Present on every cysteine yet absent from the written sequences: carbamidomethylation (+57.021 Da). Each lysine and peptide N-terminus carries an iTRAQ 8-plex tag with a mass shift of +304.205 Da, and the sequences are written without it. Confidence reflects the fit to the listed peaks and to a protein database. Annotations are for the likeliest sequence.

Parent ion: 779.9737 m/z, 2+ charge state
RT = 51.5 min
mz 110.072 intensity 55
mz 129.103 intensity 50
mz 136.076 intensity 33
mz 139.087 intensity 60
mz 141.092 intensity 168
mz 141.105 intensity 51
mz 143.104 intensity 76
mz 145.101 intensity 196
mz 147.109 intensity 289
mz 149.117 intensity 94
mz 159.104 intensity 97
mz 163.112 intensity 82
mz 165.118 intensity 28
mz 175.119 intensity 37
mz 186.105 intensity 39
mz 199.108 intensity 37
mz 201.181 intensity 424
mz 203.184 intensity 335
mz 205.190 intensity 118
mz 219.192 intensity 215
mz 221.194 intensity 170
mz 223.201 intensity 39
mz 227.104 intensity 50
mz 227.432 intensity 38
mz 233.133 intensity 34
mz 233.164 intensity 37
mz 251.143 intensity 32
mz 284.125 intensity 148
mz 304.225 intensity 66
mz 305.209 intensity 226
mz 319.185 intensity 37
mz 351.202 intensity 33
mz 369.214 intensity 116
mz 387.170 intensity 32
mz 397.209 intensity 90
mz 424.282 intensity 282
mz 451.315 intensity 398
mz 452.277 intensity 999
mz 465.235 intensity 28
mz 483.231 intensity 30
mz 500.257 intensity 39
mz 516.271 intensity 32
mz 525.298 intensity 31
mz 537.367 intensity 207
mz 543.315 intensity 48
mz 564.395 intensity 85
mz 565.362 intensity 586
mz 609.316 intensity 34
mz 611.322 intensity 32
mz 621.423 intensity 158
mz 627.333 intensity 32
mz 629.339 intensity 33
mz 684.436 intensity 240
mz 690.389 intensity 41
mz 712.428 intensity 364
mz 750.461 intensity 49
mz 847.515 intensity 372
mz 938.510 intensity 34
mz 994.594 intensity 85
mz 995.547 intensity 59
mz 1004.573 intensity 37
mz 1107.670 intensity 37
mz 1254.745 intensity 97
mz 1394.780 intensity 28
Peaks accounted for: y1+ +K = 451.315 | y2+ +I = 564.395 | y3+ +G = 621.423 | y4+ +E = 750.461 | y5+ +P = 847.515 | y6+ +F = 994.594 | y7+ +L = 1107.670 | b1+ +F = 452.277 | b2+ +L = 565.362 | b3+ +F = 712.428 | b5+ +PE = 938.510 | b6+ +G = 995.547 | a1+ = 424.282 | a2+ = 537.367 | a3+ = 684.436 | PEGI internal = 397.209 | tag ion = 305.209
Putative peptide: FLFPEGIK 0.99
Mods: only the fixed ones
Formula: C62[13C]14H119N15[15N]2O17
Matched intensity: 53%
Bond coverage: 7 of 7
Precursor neutral mass: 1557.933 Da
Residues whose order the peaks leave open: none

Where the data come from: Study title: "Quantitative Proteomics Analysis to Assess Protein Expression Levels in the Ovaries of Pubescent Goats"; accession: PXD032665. Species sampled: Capra hircus. Conditions of this sample: strain: Anhui white goat; material: ovary; itraq mix: prepubertal and pubertal ovaries. Proteolysis: trypsin. The spectra were recorded on Q Exactive HF.